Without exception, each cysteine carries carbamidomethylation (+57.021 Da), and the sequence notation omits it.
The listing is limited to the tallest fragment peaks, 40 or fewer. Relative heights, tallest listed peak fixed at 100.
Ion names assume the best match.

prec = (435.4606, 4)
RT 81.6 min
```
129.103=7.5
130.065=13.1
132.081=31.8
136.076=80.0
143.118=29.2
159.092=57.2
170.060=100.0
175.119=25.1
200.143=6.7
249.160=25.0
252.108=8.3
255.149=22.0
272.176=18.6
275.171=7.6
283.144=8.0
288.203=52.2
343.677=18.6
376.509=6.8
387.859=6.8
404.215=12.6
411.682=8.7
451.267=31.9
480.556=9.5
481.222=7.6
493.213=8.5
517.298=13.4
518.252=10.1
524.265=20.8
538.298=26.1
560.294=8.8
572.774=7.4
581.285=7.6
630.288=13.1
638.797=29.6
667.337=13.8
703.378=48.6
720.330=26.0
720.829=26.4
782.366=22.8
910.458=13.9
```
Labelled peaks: 175.119 -> y1 +R, 288.203 -> y2 +L, 451.267 -> y3 +Y, 538.298 -> y4 +S, 667.337 -> y5 +E, 782.366 -> y6 +D, 910.458 -> y7 +K, 524.265 -> y8²⁺ +H, 581.285 -> y9²⁺ +N, 387.859 -> y9³⁺, 638.797 -> y10²⁺ +D, 720.330 -> y11²⁺ +Y, 480.556 -> y11³⁺, 518.252 -> y12³⁺ +L, 572.774 -> y9-NH3²⁺, 630.288 -> y10-NH3²⁺, 272.176 -> a2, 252.108 -> internal NH, 136.076 -> immonium Y, 159.092 -> immonium W, 720.829 -> y11²⁺ 13C
Possible identities:
1. WLYDNHKDESYLR | almost certain, 99%
Modified residues: none
Intensity explained: 57%
Backbone bonds with an ion: 12 of 12
Protein's organism: Homo sapiens
Neutral mass: 1737.813 Da
Residues the ladder does not order: none

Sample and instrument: The biological source of the sample is Homo sapiens. Tandem mass spectra were obtained by HCD.